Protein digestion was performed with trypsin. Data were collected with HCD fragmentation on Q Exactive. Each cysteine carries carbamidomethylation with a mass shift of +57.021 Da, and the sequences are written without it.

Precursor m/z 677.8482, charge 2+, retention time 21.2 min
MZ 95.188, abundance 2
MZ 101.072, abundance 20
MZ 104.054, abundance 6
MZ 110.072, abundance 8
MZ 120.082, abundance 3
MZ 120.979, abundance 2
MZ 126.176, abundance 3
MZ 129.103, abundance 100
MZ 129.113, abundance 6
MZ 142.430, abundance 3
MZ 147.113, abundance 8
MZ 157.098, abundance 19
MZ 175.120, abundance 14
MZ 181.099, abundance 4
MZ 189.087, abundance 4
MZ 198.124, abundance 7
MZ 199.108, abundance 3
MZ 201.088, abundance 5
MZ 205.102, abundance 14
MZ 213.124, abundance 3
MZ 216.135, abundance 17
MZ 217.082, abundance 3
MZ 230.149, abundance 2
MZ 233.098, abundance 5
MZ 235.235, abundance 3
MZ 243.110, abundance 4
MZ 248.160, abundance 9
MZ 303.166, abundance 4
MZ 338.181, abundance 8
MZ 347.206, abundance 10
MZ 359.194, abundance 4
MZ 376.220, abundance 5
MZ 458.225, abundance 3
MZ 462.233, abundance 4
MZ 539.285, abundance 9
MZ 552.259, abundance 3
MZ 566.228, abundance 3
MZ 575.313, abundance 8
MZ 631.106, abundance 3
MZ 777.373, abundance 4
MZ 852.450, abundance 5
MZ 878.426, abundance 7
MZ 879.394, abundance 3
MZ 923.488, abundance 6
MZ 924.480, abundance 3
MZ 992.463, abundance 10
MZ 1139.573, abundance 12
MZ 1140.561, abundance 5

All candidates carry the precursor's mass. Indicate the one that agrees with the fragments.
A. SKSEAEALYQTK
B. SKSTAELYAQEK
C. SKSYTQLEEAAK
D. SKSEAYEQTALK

A fits best. b and y ion matches: 9 for A, 5 for B, 4 for C and 6 for D.

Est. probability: 0.99
Peaks accounted for:
- imm. Q, 101.072
- y1-H2O, 129.103
- y1, 147.113
- b2-H2O, 198.124
- b2-NH3, 199.108
- b2, 216.135
- y2-H2O, 230.149
- y2, 248.160
- b3, 303.166
- y3-NH3, 359.194
- y3, 376.220
- y4, 539.285
- y7, 852.450
- y8, 923.488
- y10, 1139.573
Probable second peptide in the scan: TMQNTSDLDTAR, 2+, precursor 676.81. Ions: y1 175.120, b2 233.098, y3 347.206, y4 462.233, y5 575.313, y7 777.373, y8 878.426, y9 992.463